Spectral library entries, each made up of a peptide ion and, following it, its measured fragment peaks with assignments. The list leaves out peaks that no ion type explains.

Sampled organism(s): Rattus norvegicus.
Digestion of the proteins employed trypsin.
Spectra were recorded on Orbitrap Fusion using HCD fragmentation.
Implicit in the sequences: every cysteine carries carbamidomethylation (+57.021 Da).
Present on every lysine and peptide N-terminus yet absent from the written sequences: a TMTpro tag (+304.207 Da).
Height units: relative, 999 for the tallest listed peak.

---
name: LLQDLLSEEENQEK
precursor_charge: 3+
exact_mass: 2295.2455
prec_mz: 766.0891
peaks:
  189.087: 53  # internal SE-CO
  199.071: 42  # internal SE-H2O
  201.123: 60  # internal LS
  217.082: 115  # internal SE
  241.082: 104  # internal EE-H2O
  243.109: 30  # internal NQ
  244.093: 101  # internal QD
  259.092: 81  # internal EE
  305.214: 114  # whole tag
  328.114: 33  # internal SEE-H2O
  345.708: 40  # y(3)-H2O²⁺
  346.124: 75  # internal SEE
  357.177: 71  # internal LQD
  372.151: 27  # internal ENQ
  390.304: 46  # a(1)
  418.298: 342  # b(1)
  451.320: 538  # y(1)
  531.382: 290  # b(2)
  562.352: 93  # y(2)-H2O
  580.362: 346  # y(2)
  659.441: 163  # b(3)
  691.394: 81  # y(3)-NH3
  708.421: 92  # y(3)
  774.468: 999  # b(4)
  805.437: 39  # y(4)-NH3
  822.464: 132  # y(4)
  859.556: 45  # a(5)
  887.552: 438  # b(5)
  934.480: 41  # y(5)-NH3
  951.506: 60  # y(5)
  972.640: 23  # a(6)
  1000.635: 168  # b(6)
  1069.657: 61  # b(7)-H2O
  1087.667: 40  # b(7)
  1198.698: 25  # b(8)-H2O
  1345.753: 25  # b(9)
Certainty: secure, 99%

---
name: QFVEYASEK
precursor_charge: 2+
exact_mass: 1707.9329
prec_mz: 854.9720
peaks:
  136.076: 49  # imm. Y
  219.149: 42  # internal FV-CO
  235.108: 40  # internal YA
  247.144: 38  # internal FV
  305.214: 527  # whole tag
  376.187: 37  # internal FVE
  405.278: 280  # a(1)
  433.273: 999  # b(1)
  451.320: 620  # y(1)
  552.346: 247  # a(2)
  580.341: 594  # b(2)
  580.363: 142  # y(2)
  651.415: 124  # a(3)
  667.394: 467  # y(3)
  679.410: 483  # b(3)
  738.431: 353  # y(4)
  780.456: 86  # a(4)
  808.452: 709  # b(4)
  845.966: 54  # precursor-H2O²⁺
  901.495: 284  # y(5)
  943.520: 119  # a(5)
  971.515: 329  # b(5)
  1012.527: 61  # y(6)-H2O
  1030.537: 251  # y(6)
  1042.552: 222  # b(6)
  1240.615: 42  # b(8)-H2O
  1258.631: 61  # b(8)
  1276.672: 116  # y(8)
Certainty: secure, 99%